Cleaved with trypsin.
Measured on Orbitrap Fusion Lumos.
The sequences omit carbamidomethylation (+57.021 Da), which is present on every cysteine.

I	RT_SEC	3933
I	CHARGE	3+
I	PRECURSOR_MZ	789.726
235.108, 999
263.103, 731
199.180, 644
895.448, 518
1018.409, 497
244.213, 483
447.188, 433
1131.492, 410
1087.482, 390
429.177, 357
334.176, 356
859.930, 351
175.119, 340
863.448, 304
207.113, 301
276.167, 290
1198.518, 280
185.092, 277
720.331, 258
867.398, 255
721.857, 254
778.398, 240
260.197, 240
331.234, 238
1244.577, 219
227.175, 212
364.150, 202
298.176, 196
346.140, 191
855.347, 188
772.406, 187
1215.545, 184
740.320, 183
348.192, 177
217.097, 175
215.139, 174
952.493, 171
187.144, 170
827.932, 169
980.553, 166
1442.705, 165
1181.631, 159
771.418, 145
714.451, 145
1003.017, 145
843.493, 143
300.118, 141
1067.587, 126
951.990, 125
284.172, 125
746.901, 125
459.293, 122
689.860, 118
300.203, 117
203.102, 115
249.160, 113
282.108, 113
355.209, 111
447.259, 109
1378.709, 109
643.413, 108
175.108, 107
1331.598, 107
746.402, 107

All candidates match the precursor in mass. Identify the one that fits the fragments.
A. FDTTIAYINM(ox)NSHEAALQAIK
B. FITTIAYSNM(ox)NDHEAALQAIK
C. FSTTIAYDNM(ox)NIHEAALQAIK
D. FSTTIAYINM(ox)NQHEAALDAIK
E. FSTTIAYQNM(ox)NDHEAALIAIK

Answer: A
Matching b and y ions: 17 for A, 7 for B, 8 for C, 3 for D and 3 for E.

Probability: 99%
Labelled peaks: 235.108 is a_2, 260.197 is y_2, 263.103 is b_2, 331.234 is y_3, 346.140 is b_3-H2O, 348.192 is IAY internal, 364.150 is b_3, 447.188 is b_4-H2O, 459.293 is y_4, 643.413 is y_6, 689.860 is y_13-CH4SO(2+), 714.451 is y_7, 721.857 is y_13(2+), 746.402 is y_14-CH4SO(2+), 746.901 is y_14-CH4SO(2+) 13C, 778.398 is y_14(2+), 827.932 is y_15-CH4SO(2+), 843.493 is y_8, 859.930 is y_15(2+), 863.448 is y_16-CH4SO(2+), 895.448 is y_16(2+), 951.990 is y_17(2+), 952.493 is y_17(2+) 13C, 980.553 is y_9, 1067.587 is y_10, 1181.631 is y_11, 1378.709 is y_13-CH4SO, 1442.705 is y_13
Likely also present: IIGQNTDM(ox)YVQGYFSYDAHK (3+, m/z 789.36): 227.175 is b_2, 284.172 is y_2, 355.209 is y_3, 720.331 is y_6, 867.398 is y_7, 1087.482 is y_9, 1215.545 is y_10